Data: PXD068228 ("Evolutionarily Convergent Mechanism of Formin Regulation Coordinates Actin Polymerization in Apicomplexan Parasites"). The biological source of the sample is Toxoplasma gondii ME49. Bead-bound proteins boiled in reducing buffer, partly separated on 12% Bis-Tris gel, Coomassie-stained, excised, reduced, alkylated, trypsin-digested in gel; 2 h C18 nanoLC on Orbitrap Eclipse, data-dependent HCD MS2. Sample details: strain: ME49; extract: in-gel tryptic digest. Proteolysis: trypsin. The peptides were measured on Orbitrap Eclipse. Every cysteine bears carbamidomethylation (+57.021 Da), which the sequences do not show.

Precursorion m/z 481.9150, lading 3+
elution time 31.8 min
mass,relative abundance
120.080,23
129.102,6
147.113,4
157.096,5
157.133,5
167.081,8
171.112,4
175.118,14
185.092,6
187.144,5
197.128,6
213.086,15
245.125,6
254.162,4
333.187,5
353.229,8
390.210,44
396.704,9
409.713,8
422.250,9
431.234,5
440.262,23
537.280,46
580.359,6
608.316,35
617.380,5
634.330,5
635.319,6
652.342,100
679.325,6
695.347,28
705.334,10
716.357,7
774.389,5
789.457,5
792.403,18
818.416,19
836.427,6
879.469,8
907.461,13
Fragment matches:
ion	m/z
y1 +R	175.118
y3 +AS	333.187
y4 +G	390.210
y5 +F	537.280
y6 +A	608.316
y7 +S	695.347
y8 +P	792.403
y8^2	396.704
b2 +RP	254.162
b3 +V	353.229
b4 +S	440.262
b6 +PD	652.342
b8 +PS	836.427
b9 +A	907.461
b13^2	635.319
y2-NH3	245.125
y8-H2O	774.389
b4-H2O	422.250
b6-H2O	634.330
b8-H2O	818.416
b8-H2O^2	409.713
a9	879.469
int(SP-CO)	157.096
int(SP-H2O)	167.081
int(SP)	185.092
int(PV)	197.128
int(PD)	213.086
F immonium	120.080
Sequence: RPVSPDPSAFGASR
Reliability: very high
Mods: none
Precursor error: -2.4 ppm
Explained intensity: 88%
Backbone bonds with an ion: 10 of 13
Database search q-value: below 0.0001
Source protein: Glycerol-3-phosphate-acyltransferase (TGRH88_072770, A0A7J6K375)
Residues: 493-506
Neutral mass: 1442.723 Da
Order taken from the database: R1-P2, P5-D6, A12-S13